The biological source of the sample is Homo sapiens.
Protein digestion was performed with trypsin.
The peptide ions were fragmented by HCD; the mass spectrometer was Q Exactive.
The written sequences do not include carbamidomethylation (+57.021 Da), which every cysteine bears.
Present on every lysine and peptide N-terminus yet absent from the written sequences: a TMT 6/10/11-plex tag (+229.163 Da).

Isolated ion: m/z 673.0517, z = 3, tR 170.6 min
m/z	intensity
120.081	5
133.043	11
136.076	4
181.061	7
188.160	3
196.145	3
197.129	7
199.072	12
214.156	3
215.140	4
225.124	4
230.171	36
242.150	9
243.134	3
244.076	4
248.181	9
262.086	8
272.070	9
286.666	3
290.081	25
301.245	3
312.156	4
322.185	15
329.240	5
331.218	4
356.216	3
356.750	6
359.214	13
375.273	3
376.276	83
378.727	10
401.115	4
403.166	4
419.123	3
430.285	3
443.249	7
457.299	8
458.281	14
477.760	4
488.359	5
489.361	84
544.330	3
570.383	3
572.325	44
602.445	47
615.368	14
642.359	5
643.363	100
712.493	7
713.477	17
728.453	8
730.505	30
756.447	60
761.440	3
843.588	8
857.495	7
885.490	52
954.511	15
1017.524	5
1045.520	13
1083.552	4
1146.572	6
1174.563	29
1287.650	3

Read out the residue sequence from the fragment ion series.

The precursor's neutral mass is 2016.133 Da, given m/z 673.0517 and charge 3+.

In the y series, reading runs from the C-terminus and begins at water plus a proton (19.018):
y1 376.276: +357.258 = K(+229.16)
y2 489.361: +113.085 = L/I
y3 602.445: +113.084 = L/I
y4 730.505: +128.060 = Q
y5 843.588: +113.083 = L/I
Between the last y ion and the whole peptide (MH+): 1173.55 = residues left unassigned

In the b series, reading runs from the N-terminus and begins at a proton (1.007):
b1 359.214: +358.207 = E with the terminal +229.16
b2 458.281: +99.067 = V
b3 572.325: +114.044 = N
b4 643.363: +71.038 = A
b5 756.447: +113.084 = L/I
b6 885.490: +129.043 = E
b7 1045.520: +160.030 = C(+57.02)
b8 1174.563: +129.043 = E
b9 1287.650: +113.087 = L/I

Assigned peptide EVNALECEIQLLK, theoretical mass 2016.133 Da. The steps do not tell L from I, so the letters chosen there are not shown by the ladders.

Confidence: 99%
Marked peaks:
b(4) 643.363
y(2) 489.361
y(1) 376.276
b(5) 756.447
b(6) 885.490
y(3) 602.445
b(3) 572.325
whole tag 230.171
y(4) 730.505
b(8) 1174.563
int EC 290.081
y(4)-NH3 713.477
a(4) 615.368
b(2) 458.281
b(1) 359.214
b(7) 1045.520
immonium C(cam) 133.043
int EC-H2O 272.070
int IQ 242.150
a(5) 728.453
int EC-CO 262.086
y(5) 843.588
a(6) 857.495
y(4)-H2O 712.493
a(8) 1146.572
a(7) 1017.524
int LEC 403.166
int ECE-H2O 401.115
a(1) 331.218
int LE-H2O 225.124
int LE-CO 215.140
b(9) 1287.650
a(2) 430.285
int ECE 419.123
int LE 243.134
a(3) 544.330
int IQ-CO 214.156